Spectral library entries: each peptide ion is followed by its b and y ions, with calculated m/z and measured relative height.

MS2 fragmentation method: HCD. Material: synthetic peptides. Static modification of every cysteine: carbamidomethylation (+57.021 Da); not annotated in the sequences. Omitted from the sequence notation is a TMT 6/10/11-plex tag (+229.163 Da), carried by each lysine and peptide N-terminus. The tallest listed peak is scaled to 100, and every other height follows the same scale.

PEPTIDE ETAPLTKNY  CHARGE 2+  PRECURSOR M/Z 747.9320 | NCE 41
<peaks>
(359.213,81) b(1)
(460.260,98) b(2)
(531.298,100) b(3)
(600.374,10) b(7)²⁺
(628.350,20) b(4)
(653.382,30) y(3)
(657.395,6) b(8)²⁺
(741.434,29) b(5)
(754.430,45) y(4)
(842.482,15) b(6)
(867.514,8) y(5)
(964.567,71) y(6)
(1035.604,16) y(7)
(1136.651,11) y(8)
</peaks>

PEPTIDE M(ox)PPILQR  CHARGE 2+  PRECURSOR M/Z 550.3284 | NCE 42
<peaks>
(175.119,100) y(1)
(303.178,9) y(2)
(313.703,5) y(5)²⁺
(362.229,10) y(6)²⁺
(377.206,38) b(1)
(416.262,8) y(3)
(474.258,3) b(2)
(529.346,4) y(4)
(626.398,16) y(5)
(684.395,8) b(4)
(723.451,80) y(6)
(797.479,2) b(5)
</peaks>

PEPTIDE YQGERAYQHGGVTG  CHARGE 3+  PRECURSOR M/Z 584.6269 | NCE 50
<peaks>
(177.087,29) y(2)
(393.234,22) b(1)
(432.232,42) b(5)²⁺
(467.751,20) b(6)²⁺
(521.292,16) b(2)
(549.282,54) b(7)²⁺
(578.314,11) b(3)
(613.312,100) b(8)²⁺
(681.841,2) b(9)²⁺
(707.356,14) b(4)
(710.352,3) b(10)²⁺
(934.494,2) b(6)
(1097.558,4) b(7)
(1225.616,2) b(8)
</peaks>

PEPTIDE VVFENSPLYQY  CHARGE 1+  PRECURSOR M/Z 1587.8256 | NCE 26
<peaks>
(310.140,1) y(2)
(329.239,7) b(1)
(428.307,14) b(2)
(473.203,3) y(3)
(575.375,12) b(3)
(683.340,18) y(5)
(704.418,28) b(4)
(770.372,4) y(6)
(818.461,35) b(5)
(884.415,2) y(7)
(905.493,100) b(6)
(1002.546,3) b(7)
(1013.457,1) y(8)
(1115.630,45) b(8)
(1160.526,5) y(9)
(1259.594,3) y(10)
(1278.693,65) b(9)
(1406.752,72) b(10)
</peaks>

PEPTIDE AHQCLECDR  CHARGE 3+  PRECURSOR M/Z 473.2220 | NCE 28
<peaks>
(175.119,30) y(1)
(219.637,16) b(2)²⁺
(283.666,53) b(3)²⁺
(301.207,16) b(1)
(346.655,6) y(5)²⁺
(363.681,73) b(4)²⁺
(420.223,11) b(5)²⁺
(426.671,5) y(6)²⁺
(438.266,100) b(2)
(450.177,36) y(3)
(484.745,18) b(6)²⁺
(490.700,26) y(7)²⁺
(566.325,16) b(3)
(579.219,66) y(4)
(622.273,14) b(8)²⁺
(692.303,55) y(5)
(726.355,6) b(4)
(852.334,50) y(6)
(980.392,5) y(7)
</peaks>

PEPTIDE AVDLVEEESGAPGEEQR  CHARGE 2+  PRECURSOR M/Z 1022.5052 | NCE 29
<peaks>
(175.119,15) y(1)
(301.207,36) b(1)
(303.178,30) y(2)
(400.276,25) b(2)
(432.220,14) y(3)
(515.303,100) b(3)
(561.263,2) y(4)
(618.284,3) y(5)
(628.387,39) b(4)
(715.337,42) y(6)
(727.455,41) b(5)
(786.374,7) y(7)
(843.396,14) y(8)
(856.498,29) b(6)
(930.428,32) y(9)
(985.540,22) b(7)
(1059.470,22) y(10)
(1114.583,25) b(8)
(1188.513,28) y(11)
(1201.615,10) b(9)
(1258.636,17) b(10)
(1317.555,39) y(12)
(1329.674,44) b(11)
(1416.624,30) y(13)
(1483.748,2) b(13)
(1529.708,59) y(14)
(1612.790,5) b(14)
(1644.735,25) y(15)
(1741.833,5) b(15)
(1743.803,17) y(16)
(1869.891,6) b(16)
</peaks>

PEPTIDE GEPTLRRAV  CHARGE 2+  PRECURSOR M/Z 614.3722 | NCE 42
<peaks>
(118.086,4) y(1)
(189.123,4) y(2)
(251.166,2) y(4)²⁺
(287.192,28) b(1)
(345.224,42) y(3)
(358.232,2) y(6)²⁺
(406.759,18) y(7)²⁺
(416.234,100) b(2)
(442.264,12) b(6)²⁺
(501.326,6) y(4)
(513.287,8) b(3)
(520.314,34) b(7)²⁺
(555.833,10) b(8)²⁺
(727.419,19) b(5)
(812.510,28) y(7)
(883.520,9) b(6)
</peaks>